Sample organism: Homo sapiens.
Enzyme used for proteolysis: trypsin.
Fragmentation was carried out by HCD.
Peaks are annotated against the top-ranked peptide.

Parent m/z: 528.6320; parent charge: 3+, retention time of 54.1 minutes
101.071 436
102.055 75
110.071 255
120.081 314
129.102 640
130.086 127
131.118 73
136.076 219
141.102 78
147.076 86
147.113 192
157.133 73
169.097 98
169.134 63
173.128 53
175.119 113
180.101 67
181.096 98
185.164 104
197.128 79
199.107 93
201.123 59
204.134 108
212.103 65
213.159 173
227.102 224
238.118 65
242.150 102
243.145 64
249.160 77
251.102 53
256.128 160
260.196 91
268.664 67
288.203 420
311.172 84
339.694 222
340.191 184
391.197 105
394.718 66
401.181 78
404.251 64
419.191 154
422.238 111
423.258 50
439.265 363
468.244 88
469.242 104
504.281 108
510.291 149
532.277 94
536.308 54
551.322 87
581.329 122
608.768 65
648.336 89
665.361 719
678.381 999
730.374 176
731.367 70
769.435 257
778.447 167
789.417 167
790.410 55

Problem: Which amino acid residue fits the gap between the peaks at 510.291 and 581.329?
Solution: A residue mass of 71.037, that of alanine (A), matches the observed gap of 71.038.

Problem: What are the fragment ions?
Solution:
  147.113 y1
  260.196 y2
  423.258 y3
  510.291 y4
  581.329 y5
  678.381 y6
  339.694 y6^2
  243.145 b2
  439.265 b4
  268.664 b5^2
  665.361 b6
  778.447 b7
  129.102 y1-H2O
  130.086 y1-NH3
  789.417 y7-NH3
  394.718 y7-H2O^2
  422.238 b4-NH3
  648.336 b6-NH3
  238.118 int(PAS-H2O)
  256.128 int(PAS)
  311.172 int(NPV)
  419.191 int(PASY)
  468.244 int(PELQ)
  532.277 int(PASYL)
  536.308 int(PVPEL)
  101.071 Imm-Q
  102.055 Imm-E
  136.076 Imm-Y

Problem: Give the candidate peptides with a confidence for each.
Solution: KNPVPELQPASYLK - 0.99

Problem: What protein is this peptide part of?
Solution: EF-hand domain-containing family member C2 (EFHC2, Q5JST6), residues 702 to 715.

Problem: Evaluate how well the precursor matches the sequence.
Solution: With a calculated m/z of 528.6312, the error comes to +1.4 ppm.